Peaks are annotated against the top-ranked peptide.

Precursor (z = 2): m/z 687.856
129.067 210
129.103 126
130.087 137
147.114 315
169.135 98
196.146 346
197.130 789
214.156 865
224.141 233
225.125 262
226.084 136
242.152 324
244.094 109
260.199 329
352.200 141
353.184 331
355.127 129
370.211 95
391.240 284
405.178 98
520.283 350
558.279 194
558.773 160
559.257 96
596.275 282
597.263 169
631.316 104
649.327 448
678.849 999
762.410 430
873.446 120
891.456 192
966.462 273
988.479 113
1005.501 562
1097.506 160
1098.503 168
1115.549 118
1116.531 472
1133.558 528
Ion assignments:
147.114,y1+
260.199,y2+
391.240,y3+
520.283,y4+
649.327,y5+
762.410,y6+
891.456,y7+
1005.501,y8+
1133.558,y9+
242.152,b2+
370.211,b3+
129.103,y1-H2O+
130.087,y1-NH3+
631.316,y5-H2O+
873.446,y7-H2O+
988.479,y8-NH3+
1115.549,y9-H2O+
1116.531,y9-NH3+
558.279,y9-H2O++
558.773,y9-NH3++
224.141,b2-H2O+
225.125,b2-NH3+
352.200,b3-H2O+
353.184,b3-NH3+
596.275,b5-NH3+
966.462,b8-H2O+
1097.506,b9-H2O+
214.156,a2+
678.849,parent-H2O++
244.094,NQ[Deamidated] internal
1098.503,b9-H2O+ 13C
Best hit: QIQNQ[Deamidated]LEEMLK [good]; QIQN[Deamidated]QLEEMLK [speculative]
The site of the modification is ambiguous.
Elemental formula: C58H99N15O21S
Bonds covered: 9 of 10
Protein: BAR/IMD domain-containing adapter protein 2 (BAIAP2, Q9UQB8)
Location: 85-95
Protein's organism: Homo sapiens
Precursor neutral mass: 1373.697 Da
Order not fixed by the main ion series: Q1-I2

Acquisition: The sample was obtained from Homo sapiens. Proteins were digested with trypsin. Fragmentation = HCD.